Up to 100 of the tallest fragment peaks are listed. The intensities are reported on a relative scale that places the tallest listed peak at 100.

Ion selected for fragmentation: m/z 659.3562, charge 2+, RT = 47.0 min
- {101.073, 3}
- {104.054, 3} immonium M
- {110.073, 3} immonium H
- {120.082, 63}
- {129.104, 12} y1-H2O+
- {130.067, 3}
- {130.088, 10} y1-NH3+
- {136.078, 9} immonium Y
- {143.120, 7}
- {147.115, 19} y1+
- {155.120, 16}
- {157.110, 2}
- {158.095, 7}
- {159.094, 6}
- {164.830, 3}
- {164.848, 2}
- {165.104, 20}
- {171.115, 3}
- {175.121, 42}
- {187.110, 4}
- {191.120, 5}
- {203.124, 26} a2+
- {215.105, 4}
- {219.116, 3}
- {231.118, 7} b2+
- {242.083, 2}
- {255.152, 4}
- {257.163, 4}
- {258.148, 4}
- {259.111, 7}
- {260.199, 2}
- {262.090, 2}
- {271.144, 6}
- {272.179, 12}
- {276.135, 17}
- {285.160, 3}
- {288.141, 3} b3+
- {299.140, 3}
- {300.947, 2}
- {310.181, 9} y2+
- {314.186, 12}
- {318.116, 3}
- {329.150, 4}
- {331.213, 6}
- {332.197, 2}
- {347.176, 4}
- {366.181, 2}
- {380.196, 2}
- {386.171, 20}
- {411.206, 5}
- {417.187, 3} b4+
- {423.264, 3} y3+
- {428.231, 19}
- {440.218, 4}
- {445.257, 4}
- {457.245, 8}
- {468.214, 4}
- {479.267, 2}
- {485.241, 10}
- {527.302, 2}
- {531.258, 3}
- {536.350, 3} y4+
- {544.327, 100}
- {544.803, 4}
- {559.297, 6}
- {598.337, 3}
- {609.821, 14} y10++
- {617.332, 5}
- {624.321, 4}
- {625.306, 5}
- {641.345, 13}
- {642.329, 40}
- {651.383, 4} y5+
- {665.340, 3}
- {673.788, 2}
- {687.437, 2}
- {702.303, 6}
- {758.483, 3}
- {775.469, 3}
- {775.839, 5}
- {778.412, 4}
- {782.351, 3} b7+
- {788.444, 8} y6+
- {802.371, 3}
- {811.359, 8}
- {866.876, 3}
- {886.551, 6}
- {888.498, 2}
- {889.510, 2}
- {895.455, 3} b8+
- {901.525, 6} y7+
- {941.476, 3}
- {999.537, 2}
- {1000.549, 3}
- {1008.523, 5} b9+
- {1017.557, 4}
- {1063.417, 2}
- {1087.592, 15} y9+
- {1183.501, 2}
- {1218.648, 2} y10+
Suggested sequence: VMGELHDILYK
Reliability: firm
Modifications: none
Matched intensity: 21%
Measured neutral mass: 1316.698 Da
Order taken from the database: none

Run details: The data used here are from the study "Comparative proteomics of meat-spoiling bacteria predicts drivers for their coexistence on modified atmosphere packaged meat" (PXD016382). Recorded for this sample: material: bacterial cells; medium: meat simulation medium; time: exponential growth phase. The protease used was trypsin. Measured on Q Exactive HF-X (HCD).